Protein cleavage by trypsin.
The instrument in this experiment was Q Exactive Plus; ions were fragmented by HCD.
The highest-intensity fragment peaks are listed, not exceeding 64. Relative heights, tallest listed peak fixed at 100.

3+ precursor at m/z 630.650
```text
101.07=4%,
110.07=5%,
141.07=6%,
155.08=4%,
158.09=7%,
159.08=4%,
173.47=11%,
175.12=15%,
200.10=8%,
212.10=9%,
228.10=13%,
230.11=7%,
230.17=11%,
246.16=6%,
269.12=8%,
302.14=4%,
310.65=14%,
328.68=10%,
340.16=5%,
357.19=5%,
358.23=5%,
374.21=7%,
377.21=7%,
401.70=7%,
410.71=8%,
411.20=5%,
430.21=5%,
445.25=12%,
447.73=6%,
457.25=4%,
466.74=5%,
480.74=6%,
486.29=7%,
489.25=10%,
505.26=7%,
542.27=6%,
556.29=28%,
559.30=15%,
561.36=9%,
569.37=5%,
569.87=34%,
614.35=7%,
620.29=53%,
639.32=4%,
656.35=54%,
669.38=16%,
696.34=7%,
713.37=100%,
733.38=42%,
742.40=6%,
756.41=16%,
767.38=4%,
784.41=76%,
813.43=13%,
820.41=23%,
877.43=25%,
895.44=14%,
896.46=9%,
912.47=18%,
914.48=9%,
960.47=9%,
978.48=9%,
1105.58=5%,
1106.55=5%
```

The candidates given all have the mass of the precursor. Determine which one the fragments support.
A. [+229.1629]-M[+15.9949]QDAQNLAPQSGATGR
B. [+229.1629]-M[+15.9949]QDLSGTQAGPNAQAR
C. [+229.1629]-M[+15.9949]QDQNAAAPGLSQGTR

The answer is B. The b and y ion matches total 4 for A, 18 for B and 4 for C.

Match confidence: 99%
Fragment ions:
| m/z | ion |
|---|---|
| 101.07 | immonium Q |
| 141.07 | int. GT-H2O |
| 155.08 | int. GP |
| 158.09 | y_1-NH3 |
| 159.08 | int. GT |
| 175.12 | y_1 |
| 200.10 | int. QA |
| 212.10 | int. PN |
| 230.11 | int. TQ |
| 230.17 | cleaved tag |
| 246.16 | y_2 |
| 269.12 | int. GPN |
| 328.68 | y_6++ |
| 340.16 | int. AGPN |
| 357.19 | y_7++ |
| 374.21 | y_3 |
| 377.21 | b_1 |
| 445.25 | y_4 |
| 505.26 | b_2 |
| 542.27 | y_5-NH3 |
| 556.29 | b_3-CH4SO |
| 559.30 | y_5 |
| 620.29 | b_3 |
| 639.32 | y_6-NH3 |
| 656.35 | y_6 |
| 669.38 | b_4-CH4SO |
| 696.34 | y_7-NH3 |
| 713.37 | y_7 |
| 733.38 | b_4 |
| 756.41 | b_5-CH4SO |
| 767.38 | y_8-NH3 |
| 784.41 | y_8 |
| 813.43 | b_6-CH4SO |
| 820.41 | b_5 |
| 877.43 | b_6 |
| 895.44 | y_9-NH3 |
| 912.47 | y_9 |
| 914.48 | b_7-CH4SO |
| 960.47 | b_7-H2O |
| 978.48 | b_7 |